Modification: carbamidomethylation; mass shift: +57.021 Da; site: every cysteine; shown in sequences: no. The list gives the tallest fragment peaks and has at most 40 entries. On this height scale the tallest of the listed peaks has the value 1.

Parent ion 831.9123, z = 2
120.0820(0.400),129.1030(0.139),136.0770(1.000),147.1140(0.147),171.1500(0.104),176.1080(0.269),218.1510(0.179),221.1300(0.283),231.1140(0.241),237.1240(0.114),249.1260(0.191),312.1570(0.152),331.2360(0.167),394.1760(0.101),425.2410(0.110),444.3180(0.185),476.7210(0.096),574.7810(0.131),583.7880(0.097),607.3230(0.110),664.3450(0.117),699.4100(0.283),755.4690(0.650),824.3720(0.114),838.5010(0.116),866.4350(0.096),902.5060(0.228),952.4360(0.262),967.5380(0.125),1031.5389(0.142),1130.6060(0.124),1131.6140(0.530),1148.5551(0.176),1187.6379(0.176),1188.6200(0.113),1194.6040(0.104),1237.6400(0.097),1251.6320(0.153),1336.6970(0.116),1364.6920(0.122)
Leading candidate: FTYGYEM[+15.9949]PVDILAK
Estimated confidence: almost certain
PTMs: oxidation on M7; Formula: C78H115N15O23S; Calculated monoisotopic mass: 1661.8011 Da; Precursor mass error: +5.4 ppm; Matched intensity: 60%; Cleavages seen: 10 of 13; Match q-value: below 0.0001; Measured neutral mass: 1661.810 Da; Stretches of unproven order: F1-T2, P8-D10
Fragment ions: Imm-Y at 136.0770; y7 at 755.4690; Imm-F at 120.0820; a2 at 221.1300; b2-H2O at 231.1140; y8 at 902.5060; b2 at 249.1260; y4 at 444.3180; y2 at 218.1510; y11-CH4SO at 1187.6379; y3 at 331.2360; y11 at 1251.6320; internal-PVD at 312.1570; y1 at 147.1140; y9 at 1031.5389; y1-H2O at 129.1030; y8-CH4SO at 838.5010; internal-PVDI at 425.2410; y10 at 1194.6040; b3-H2O at 394.1760

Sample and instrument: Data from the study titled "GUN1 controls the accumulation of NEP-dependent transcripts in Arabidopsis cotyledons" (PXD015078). Sample source (organism): Arabidopsis thaliana. Sample details: strain: Col-0; genotype: wild type; material: seedlings (cotyledons); treatment: lincomycin; time: 6 days after sowing; extract: soluble protein fraction. Digested with trypsin. Analysis was carried out on Q Exactive.